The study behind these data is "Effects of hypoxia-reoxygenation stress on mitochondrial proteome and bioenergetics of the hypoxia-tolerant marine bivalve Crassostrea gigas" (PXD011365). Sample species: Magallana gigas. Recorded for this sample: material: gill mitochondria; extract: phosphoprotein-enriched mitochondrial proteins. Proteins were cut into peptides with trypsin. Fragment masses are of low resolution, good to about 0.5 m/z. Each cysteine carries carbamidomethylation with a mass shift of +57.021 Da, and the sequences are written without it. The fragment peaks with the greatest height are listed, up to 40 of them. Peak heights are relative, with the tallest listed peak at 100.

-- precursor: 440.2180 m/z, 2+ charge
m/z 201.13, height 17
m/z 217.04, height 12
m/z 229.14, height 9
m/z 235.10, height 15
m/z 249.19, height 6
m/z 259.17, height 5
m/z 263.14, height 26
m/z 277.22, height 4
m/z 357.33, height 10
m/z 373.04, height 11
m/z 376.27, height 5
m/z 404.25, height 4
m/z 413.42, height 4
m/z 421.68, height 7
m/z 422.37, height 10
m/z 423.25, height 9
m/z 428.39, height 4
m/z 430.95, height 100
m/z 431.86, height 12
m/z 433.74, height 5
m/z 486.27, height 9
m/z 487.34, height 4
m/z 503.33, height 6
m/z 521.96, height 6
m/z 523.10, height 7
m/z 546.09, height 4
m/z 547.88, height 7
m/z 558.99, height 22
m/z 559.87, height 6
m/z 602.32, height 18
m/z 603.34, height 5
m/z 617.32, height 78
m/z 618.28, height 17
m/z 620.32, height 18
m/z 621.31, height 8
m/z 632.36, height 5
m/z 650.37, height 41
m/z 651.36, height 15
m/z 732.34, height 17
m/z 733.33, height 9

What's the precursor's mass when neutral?
The m/z less the proton mass (1.00728), all multiplied by 2, is 878.421 Da.

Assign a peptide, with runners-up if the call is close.
1) FDMEPIK, 99%

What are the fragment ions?
357.33 y3; 486.27 y4; 617.32 y5; 732.34 y6; 263.14 b2; 523.10 b4; 620.32 b5; 733.33 b6; 376.27 b3-H2O; 602.32 b5-H2O; 235.10 a2; 430.95 precursor-H2O(2+); 603.34 b5-H2O isotope; 618.28 y5 isotope; 621.31 b5 isotope